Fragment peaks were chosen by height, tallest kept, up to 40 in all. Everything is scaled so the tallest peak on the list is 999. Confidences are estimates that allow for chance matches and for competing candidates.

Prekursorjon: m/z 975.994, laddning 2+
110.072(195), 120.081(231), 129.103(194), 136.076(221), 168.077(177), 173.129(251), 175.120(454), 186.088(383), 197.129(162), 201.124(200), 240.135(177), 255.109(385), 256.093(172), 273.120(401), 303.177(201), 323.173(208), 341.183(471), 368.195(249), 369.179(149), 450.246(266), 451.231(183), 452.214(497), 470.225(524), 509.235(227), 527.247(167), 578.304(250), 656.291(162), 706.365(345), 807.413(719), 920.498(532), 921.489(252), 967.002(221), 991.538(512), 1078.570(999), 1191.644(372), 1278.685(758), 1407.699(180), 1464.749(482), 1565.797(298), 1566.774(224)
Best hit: QGSLTGESLSALTQQFQR, 0.99
Mods: none; Molecular formula: C82H135N25O30; Species: Neurospora crassa; Order not fixed by the main ion series: Q1-G2, G6-E7
What each peak is:
110.072(195) ?, 120.081(231) Imm-F, 129.103(194) ?, 136.076(221) ?, 168.077(177) b2-H2O, 173.129(251) internal SL-CO, 175.120(454) y1, 186.088(383) b2, 197.129(162) ?, 201.124(200) internal SL, 240.135(177) ?, 255.109(385) b3-H2O, 256.093(172) b3-NH3, 273.120(401) b3, 303.177(201) y2, 323.173(208) ?, 341.183(471) ?, 368.195(249) b4-H2O, 369.179(149) b4-NH3, 450.246(266) y3, 451.231(183) ?, 452.214(497) ?, 470.225(524) b5-NH3, 509.235(227) ?, 527.247(167) b6-NH3, 578.304(250) y4, 656.291(162) b7-NH3, 706.365(345) y5, 807.413(719) y6, 920.498(532) y7, 921.489(252) ?, 967.002(221) prec-H2O++, 991.538(512) y8, 1078.570(999) y9, 1191.644(372) y10, 1278.685(758) y11, 1407.699(180) ?, 1464.749(482) y13, 1565.797(298) y14, 1566.774(224) ?

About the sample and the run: This sample is of Neurospora crassa origin. Sample details: strain: FGSC 2489; genotype: wild type; medium: Vogel's salts, pre-grown on 2% sucrose; treatment: cellobiose; dose: 0.5%; time: 2 minute. Digested with trypsin. Measured on Q Exactive.